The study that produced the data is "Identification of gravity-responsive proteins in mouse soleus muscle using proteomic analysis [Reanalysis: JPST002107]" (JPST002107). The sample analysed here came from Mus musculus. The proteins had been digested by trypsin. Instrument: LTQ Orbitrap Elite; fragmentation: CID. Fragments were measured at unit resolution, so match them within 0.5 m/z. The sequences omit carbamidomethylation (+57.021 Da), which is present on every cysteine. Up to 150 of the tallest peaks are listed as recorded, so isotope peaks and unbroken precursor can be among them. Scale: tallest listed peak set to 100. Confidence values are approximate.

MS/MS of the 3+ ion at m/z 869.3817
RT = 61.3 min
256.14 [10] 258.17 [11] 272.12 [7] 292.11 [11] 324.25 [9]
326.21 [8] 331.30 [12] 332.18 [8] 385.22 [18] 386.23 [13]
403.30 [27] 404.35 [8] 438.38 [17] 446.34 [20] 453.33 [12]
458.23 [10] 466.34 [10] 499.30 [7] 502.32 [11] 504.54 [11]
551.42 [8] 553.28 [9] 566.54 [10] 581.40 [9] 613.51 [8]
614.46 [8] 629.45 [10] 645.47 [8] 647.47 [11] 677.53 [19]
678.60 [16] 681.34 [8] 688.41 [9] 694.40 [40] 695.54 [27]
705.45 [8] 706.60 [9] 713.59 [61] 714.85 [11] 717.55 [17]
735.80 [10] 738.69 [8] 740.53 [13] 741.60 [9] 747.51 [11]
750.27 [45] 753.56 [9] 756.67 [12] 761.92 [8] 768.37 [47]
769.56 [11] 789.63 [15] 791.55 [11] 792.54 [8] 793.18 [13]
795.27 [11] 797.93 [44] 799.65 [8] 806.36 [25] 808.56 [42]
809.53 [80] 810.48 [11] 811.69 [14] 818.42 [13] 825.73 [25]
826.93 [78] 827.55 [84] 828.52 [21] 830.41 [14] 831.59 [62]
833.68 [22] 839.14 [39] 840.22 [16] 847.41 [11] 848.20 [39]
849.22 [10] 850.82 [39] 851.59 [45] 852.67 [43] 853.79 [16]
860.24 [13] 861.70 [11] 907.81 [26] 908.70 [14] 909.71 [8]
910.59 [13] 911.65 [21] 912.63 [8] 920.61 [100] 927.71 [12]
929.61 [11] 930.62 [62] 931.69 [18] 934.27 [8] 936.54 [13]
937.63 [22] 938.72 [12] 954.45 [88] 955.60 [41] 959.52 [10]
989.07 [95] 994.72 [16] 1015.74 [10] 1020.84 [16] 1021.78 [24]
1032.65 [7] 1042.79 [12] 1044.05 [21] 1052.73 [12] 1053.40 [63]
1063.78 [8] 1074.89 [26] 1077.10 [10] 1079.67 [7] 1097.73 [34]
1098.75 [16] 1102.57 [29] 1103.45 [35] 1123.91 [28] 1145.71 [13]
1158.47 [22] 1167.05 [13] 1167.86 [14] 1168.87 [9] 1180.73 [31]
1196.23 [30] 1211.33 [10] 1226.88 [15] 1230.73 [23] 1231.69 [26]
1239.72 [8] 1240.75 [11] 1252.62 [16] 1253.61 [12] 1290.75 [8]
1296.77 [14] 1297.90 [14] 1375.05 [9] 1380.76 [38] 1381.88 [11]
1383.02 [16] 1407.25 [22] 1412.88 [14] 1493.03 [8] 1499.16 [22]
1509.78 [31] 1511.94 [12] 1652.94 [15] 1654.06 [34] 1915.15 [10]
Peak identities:
| m/z | ion |
|---|---|
| 438.38 | y3 |
| 566.54 | y4 |
| 694.40 | y5 |
| 809.53 | y6 |
| 937.63 | y7 |
| 1097.73 | y8 |
| 1652.94 | y13 |
| 826.93 | y13 2+ |
| 1053.40 | y16 2+ |
| 1102.57 | y17 2+ |
| 403.30 | b3 |
| 502.32 | b4 |
| 768.37 | b6 |
| 954.45 | b7 |
| 1180.73 | b9 |
| 1380.76 | b11 |
| 1509.78 | b12 |
| 1230.73 | b19 2+ |
| 258.17 | y2-NH3 |
| 1079.67 | y8-H2O |
| 936.54 | b7-H2O |
| 404.35 | b3 isotope |
| 769.56 | b6 isotope |
| 810.48 | y6 isotope |
| 938.72 | y7 isotope |
| 955.60 | b7 isotope |
| 1098.75 | y8 isotope |
| 1381.88 | b11 isotope |
Ranking:
1. DTWVEHWPEAEECQDQKYQK - 99%
Mass error: +2.0 ppm; Intensity explained: 27%; Bond coverage: 13 of 19; From protein: Complement C3 (C3, P01027)